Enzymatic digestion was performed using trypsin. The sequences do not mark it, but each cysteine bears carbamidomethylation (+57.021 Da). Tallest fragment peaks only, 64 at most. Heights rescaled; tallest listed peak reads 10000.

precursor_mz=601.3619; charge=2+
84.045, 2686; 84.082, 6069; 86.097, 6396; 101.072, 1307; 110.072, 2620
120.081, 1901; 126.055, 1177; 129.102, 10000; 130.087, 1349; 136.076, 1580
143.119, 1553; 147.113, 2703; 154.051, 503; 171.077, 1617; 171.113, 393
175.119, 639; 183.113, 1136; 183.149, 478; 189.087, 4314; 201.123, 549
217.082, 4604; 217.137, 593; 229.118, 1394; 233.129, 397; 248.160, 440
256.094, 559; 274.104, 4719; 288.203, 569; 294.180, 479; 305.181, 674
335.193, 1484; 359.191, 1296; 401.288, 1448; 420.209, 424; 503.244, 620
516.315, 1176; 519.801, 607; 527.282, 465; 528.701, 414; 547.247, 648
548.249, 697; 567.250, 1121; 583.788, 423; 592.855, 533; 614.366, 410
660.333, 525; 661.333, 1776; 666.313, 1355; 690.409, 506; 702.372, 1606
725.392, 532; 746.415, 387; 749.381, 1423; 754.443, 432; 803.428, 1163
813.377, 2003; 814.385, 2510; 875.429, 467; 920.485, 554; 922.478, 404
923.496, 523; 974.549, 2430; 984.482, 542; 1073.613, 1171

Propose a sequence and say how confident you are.
KVGNIELISTK
Est. probability: 0.99

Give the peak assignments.
y1 = 147.113; y2 = 248.160; y3 = 335.193; y6 = 690.409; y9 = 974.549; y10 = 1073.613; b7 = 754.443; y1-H2O = 129.102; y1-NH3 = 130.087; b10-NH3^2 = 519.801; precursor-NH3^2 = 592.855; imm. E-H2O = 84.045; imm. K-NH3 = 84.082; imm. L/I = 86.097
Apparently also in the isolation window: SEGIFVM[Oxidation]DASK [z=2] - b2 = 217.082; b3 = 274.104; y3 = 305.181; y4 = 420.209; y6 = 666.313; y7 = 813.377